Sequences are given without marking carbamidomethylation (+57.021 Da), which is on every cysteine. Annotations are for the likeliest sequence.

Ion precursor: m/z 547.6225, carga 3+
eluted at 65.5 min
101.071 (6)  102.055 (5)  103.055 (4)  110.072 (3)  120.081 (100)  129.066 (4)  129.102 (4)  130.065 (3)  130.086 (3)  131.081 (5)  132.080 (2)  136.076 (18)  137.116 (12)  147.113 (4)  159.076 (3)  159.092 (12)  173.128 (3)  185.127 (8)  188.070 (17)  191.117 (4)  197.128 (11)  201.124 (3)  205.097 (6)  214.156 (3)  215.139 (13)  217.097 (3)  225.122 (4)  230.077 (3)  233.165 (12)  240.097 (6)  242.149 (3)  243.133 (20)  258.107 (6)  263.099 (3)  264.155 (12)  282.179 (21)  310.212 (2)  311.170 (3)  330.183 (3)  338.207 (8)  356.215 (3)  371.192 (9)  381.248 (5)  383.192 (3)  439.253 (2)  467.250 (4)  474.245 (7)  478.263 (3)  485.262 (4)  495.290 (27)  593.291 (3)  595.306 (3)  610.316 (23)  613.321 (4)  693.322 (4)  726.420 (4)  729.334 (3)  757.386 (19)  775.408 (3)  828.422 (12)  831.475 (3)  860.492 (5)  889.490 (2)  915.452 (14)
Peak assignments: 185.127 is y1, 282.179 is y2, 381.248 is y3, 495.290 is y4, 610.316 is y5, 757.386 is y6, 828.422 is y7, 915.452 is y8, 243.133 is b2, 356.215 is b3, 485.262 is b4, 613.321 is b5, 478.263 is y4-NH3, 593.291 is y5-NH3, 225.122 is b2-H2O, 338.207 is b3-H2O, 467.250 is b4-H2O, 595.306 is b5-H2O, 102.055 is a1, 215.139 is a2, 131.081 is int(SA-CO), 159.076 is int(SA), 173.128 is int(IS-CO), 197.128 is int(VP), 201.124 is int(IS), 214.156 is int(QI-CO), 230.077 is int(DN), 240.097 is int(EQ-H2O), 242.149 is int(QI), 258.107 is int(EQ), 311.170 is int(NVP), 371.192 is int(LEQ), 101.071 is imm Q, 120.081 is imm F
Best hit: ELLEQISAFDNVPR(+10)
Certainty: confident, 99%
Not ruled out: none found
Mods: a heavy SILAC label on R14; Theoretical neutral mass: 1639.8445 Da; Precursor mass error: +0.7 ppm; Share of listed intensity explained: 68%; Cleavages seen: 12 of 13; Source protein: Cell growth-regulating nucleolar protein (LYAR, Q9NX58); Organism: Homo sapiens; Precursor neutral mass: 1639.846 Da; Order taken from the database: E1-L2

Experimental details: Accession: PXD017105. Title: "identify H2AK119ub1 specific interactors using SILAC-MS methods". Species sampled: Homo sapiens. Sample conditions: strain: HEK293T; material: nuclear extract pull-down; extract: mononucleosome pull-down, in-gel digest; bait: H2AK119ub1 mononucleosome and unmodified H2A mononucleosome mixed. The digesting enzyme was trypsin. The peptide ions were fragmented by HCD; the mass spectrometer was Q Exactive.